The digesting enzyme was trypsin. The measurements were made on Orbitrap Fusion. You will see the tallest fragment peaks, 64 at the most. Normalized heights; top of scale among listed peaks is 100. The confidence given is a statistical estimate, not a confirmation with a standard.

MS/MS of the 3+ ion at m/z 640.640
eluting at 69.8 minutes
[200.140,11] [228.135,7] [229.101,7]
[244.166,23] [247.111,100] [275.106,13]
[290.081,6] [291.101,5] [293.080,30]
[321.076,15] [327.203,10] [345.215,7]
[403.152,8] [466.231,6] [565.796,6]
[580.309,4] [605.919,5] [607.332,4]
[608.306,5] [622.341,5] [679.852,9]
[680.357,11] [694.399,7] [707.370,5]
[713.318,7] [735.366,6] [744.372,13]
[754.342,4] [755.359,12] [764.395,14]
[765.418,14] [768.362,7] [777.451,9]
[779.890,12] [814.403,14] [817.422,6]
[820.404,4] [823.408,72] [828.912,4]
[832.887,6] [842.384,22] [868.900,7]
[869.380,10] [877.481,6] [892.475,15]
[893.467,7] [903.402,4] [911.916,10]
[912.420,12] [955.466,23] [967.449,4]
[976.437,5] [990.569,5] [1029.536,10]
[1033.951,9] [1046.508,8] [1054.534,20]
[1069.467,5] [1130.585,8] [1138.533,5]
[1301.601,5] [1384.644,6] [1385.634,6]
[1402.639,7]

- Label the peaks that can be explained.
  244.166,y2
345.215,y3
777.451,y7
892.475,y8
1029.536,y9
1130.585,y10
565.796,y10++
622.341,y11++
679.852,y12++
744.372,y13++
779.890,y14++
823.408,y15++
275.106,b2
327.203,y3-H2O
735.366,y13-H2O++
814.403,y15-H2O++
247.111,a2
680.357,y12++ isotope

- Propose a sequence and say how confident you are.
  {"C[Carboxymethyl]ISAEDITHN[Deamidated]GIVYTPK": "99%"}

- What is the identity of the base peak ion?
  mz=247.111; ion=a2; description=the first 2 residues (CI), charge 1+, minus CO